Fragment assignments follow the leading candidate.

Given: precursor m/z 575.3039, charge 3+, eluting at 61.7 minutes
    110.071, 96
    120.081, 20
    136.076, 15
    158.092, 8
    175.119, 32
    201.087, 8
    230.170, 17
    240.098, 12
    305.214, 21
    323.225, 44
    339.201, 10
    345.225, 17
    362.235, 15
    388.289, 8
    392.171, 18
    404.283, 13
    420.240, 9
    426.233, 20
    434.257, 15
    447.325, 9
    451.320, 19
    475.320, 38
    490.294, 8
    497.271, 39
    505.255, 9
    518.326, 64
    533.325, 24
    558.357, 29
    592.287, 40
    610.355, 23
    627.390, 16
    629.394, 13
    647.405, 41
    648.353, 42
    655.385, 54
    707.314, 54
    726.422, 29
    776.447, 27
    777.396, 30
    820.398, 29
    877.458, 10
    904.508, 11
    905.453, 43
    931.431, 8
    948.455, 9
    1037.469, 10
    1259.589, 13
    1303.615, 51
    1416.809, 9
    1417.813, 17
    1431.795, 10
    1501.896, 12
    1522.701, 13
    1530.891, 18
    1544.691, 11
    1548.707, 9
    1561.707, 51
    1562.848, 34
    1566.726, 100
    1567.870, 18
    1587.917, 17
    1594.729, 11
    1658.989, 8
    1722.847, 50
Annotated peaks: 175.119 y1 +R; 392.171 y3 +GC(+57.02); 505.255 y4 +L; 592.287 y5 +S; 707.314 y6 +D; 820.398 y7 +L; 948.455 y8 +Q; 362.235 b1 +(+304.21)-G; 475.320 b2 +I; 647.405 b4 +TA; 776.447 b5 +E; 904.508 b6 +Q; 158.092 y1-NH3; 931.431 y8-NH3; 558.357 b3-H2O; 629.394 b4-H2O; 447.325 a2; 305.214 tag ion
Sequences that fit:
1) (+304.21)-GITAEQLDSLGC(+57.02)R (confidence 99%)
Modified residues: a TMTpro tag on the N-terminus and carbamidomethylation on C12 | Formula: C65[13C]7H123N19[15N]2O25S | Theoretical neutral mass: 1722.8895 Da | Explained intensity: 26% | Bond coverage: 10 of 12 | Organism: Rattus norvegicus | Measured neutral mass: 1722.890 Da | Order not fixed by the main ion series: T3-A4, G11-C12

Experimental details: Species: Rattus norvegicus. The sample: material: hippocampus; time: young adult (8 weeks old at start); tmt mix: ethanol gavage and water gavage rats; fraction: 20. Digestion protease: trypsin. The peptides were measured on Q Exactive HF.